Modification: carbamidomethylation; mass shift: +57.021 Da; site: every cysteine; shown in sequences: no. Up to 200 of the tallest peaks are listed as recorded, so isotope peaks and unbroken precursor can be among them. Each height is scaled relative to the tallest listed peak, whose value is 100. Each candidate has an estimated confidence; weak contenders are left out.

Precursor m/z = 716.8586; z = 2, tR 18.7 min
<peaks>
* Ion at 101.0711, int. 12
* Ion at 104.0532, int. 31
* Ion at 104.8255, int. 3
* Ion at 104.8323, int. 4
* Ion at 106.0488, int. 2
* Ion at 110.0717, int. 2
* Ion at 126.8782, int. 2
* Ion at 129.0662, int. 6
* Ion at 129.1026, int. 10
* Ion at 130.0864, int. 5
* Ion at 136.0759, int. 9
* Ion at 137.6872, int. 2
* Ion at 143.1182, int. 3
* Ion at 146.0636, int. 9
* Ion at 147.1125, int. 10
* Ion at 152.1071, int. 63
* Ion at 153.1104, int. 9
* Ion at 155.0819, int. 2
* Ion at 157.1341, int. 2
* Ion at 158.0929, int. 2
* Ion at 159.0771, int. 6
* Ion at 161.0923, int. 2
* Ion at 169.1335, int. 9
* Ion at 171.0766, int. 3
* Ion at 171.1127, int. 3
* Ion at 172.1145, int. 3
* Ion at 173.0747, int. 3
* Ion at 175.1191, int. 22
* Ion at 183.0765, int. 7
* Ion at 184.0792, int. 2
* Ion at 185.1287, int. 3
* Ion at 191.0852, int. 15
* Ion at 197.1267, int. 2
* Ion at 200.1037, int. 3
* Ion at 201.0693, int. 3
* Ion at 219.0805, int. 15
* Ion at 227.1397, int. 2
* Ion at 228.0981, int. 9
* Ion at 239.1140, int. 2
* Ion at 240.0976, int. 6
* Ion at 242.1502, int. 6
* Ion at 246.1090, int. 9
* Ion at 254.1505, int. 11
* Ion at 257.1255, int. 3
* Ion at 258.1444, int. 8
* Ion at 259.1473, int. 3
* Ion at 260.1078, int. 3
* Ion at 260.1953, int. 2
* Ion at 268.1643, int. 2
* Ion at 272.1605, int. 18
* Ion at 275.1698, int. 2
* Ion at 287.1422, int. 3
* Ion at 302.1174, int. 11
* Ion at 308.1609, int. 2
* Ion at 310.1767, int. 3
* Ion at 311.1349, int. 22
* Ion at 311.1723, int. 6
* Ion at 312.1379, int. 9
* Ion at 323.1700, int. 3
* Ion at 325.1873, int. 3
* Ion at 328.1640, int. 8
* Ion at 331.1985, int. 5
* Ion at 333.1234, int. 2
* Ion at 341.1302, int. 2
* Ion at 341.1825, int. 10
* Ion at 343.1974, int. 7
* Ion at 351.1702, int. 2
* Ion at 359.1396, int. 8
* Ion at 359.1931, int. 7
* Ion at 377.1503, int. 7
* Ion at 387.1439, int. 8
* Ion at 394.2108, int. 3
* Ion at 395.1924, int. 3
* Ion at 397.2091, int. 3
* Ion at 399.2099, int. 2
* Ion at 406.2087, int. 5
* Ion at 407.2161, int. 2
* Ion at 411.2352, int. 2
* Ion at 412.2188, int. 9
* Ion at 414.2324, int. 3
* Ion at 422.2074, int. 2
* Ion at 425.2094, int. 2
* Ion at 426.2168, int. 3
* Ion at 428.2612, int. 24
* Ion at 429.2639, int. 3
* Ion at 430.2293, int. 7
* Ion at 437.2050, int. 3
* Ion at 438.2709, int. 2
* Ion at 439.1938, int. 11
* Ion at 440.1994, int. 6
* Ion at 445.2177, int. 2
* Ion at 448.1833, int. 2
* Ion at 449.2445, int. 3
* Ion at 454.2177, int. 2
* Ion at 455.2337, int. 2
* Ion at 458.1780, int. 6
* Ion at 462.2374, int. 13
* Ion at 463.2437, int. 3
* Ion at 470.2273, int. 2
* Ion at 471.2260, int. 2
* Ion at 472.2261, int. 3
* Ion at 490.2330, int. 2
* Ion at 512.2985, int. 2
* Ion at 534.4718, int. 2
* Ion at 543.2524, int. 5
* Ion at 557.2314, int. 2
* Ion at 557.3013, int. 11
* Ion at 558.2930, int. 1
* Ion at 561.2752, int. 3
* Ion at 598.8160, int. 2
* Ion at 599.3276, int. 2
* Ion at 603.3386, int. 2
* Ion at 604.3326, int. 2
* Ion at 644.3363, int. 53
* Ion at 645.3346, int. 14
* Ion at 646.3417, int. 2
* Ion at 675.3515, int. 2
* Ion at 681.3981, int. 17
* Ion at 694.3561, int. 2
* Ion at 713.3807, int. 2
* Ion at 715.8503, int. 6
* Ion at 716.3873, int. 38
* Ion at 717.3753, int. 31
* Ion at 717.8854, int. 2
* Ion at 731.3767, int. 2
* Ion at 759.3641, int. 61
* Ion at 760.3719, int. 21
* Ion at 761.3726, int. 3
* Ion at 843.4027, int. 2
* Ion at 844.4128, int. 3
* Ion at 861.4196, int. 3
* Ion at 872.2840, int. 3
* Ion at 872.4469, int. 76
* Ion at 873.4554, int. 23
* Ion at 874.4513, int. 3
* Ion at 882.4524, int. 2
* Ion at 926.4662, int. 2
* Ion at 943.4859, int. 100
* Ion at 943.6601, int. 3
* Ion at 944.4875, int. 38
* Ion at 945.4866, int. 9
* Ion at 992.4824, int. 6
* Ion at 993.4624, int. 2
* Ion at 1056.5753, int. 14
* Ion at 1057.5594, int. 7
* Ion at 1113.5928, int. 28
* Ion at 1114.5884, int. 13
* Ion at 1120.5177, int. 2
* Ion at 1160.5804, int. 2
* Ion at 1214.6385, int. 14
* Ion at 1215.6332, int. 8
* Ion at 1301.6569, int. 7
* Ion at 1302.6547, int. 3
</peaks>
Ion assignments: 104.0532 -> Imm-M, 143.1182 -> int. GL-CO, 157.1341 -> int. LA-CO, 158.0929 -> y1-NH3, 159.0771 -> int. TG, 171.1127 -> int. GL, 175.1191 -> y1, 185.1287 -> int. LA, 191.0852 -> a2, 201.0693 -> b2-H2O, 219.0805 -> b2, 228.0981 -> int. STG-H2O, 242.1502 -> int. GLA, 246.1090 -> int. STG, 254.1505 -> int. GK[Crotonyl], 272.1605 -> int. TGL, 302.1174 -> b3-H2O, 343.1974 -> int. TGLA, 359.1396 -> b4-H2O, 359.1931 -> int. STGL, 377.1503 -> b4, 411.2352 -> y3-NH3, 428.2612 -> y3, 429.2639 -> y3 iso1, 462.2374 -> a5, 463.2437 -> a5 iso1, 470.2273 -> int. SEGK[Crotonyl], 472.2261 -> b5-H2O, 490.2330 -> b5, 557.3013 -> y4, 561.2752 -> b6, 598.8160 -> y11-H2O²⁺, 644.3363 -> y5, 645.3346 -> y5 iso1, 646.3417 -> y5 iso2, 759.3641 -> y6, 760.3719 -> y6 iso1, 761.3726 -> y6 iso2, 872.4469 -> y7, 873.4554 -> y7 iso1, 874.4513 -> y7 iso2, 926.4662 -> y8-NH3, 943.4859 -> y8, 944.4875 -> y8 iso1, 945.4866 -> y8 iso2, 1056.5753 -> y9, 1113.5928 -> y10, 1114.5884 -> y10 iso1, 1214.6385 -> y11, 1215.6332 -> y11 iso1, 1301.6569 -> y12, 1302.6547 -> y12 iso1
Putative IDs:
1) MSTGLALDSEGK[Crotonyl]R (0.99)
Theoretical neutral mass: 1431.7028 Da
Error: -0.1 ppm
Matched intensity: 58%
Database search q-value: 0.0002
Protein match: Uncharacterized protein YncE (yncE, P76116)
Organism: Escherichia coli
Residues whose order the peaks leave open: G11-K12

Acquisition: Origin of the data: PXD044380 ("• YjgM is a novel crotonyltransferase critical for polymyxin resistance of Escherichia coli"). Sample organism: Escherichia coli. Whole-cell protein digested with trypsin; crotonyl-lysine peptides enriched with anti-crotonyl resin; nanoLC on a 15 cm C18 column with a 40 min gradient; NSI Q Exactive Plus MS/MS. Recorded for this sample: material: whole-cell protein; genotype: wild type; extract: crotonyl-lysine peptide enrichment. Digested with trypsin. These are HCD spectra.